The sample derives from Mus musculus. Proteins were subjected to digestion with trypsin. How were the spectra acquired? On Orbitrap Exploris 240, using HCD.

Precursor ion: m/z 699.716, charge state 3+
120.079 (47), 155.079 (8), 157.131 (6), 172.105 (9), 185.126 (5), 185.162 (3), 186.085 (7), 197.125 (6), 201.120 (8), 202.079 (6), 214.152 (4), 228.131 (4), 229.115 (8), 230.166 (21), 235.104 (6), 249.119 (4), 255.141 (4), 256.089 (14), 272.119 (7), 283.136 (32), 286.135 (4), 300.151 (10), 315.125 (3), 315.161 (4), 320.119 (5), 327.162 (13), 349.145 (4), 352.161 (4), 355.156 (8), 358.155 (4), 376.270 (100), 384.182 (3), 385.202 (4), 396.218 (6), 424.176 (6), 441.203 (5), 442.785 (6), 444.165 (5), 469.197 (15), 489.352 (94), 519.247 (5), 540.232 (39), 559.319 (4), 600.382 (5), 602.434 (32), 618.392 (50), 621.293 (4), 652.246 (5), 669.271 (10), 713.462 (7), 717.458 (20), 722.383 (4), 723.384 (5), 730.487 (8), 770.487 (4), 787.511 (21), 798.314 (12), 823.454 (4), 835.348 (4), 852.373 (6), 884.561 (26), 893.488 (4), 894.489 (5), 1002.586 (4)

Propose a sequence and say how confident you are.
  IADFGFSNLFTPGQLLK(+229.16) [very high]

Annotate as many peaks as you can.
120.079 Imm-F, 155.079 internal-PG, 157.131 a2, 185.126 b2, 186.085 internal-GQ, 202.079 internal-SN, 228.131 internal-NL, 230.166 whole tag, 235.104 internal-FS, 249.119 internal-FT, 283.136 internal-PGQ, 300.151 b3, 315.161 internal-SNL, 320.119 internal-DFG, 349.145 internal-FSN, 352.161 internal-FGF, 376.270 y1, 384.182 internal-TPGQ, 396.218 internal-PGQL, 442.785 y6^2, 489.352 y2, 602.434 y3, 713.462 y4-17, 730.487 y4, 770.487 y5-17, 787.511 y5, 835.348 b8-17, 852.373 b8, 884.561 y6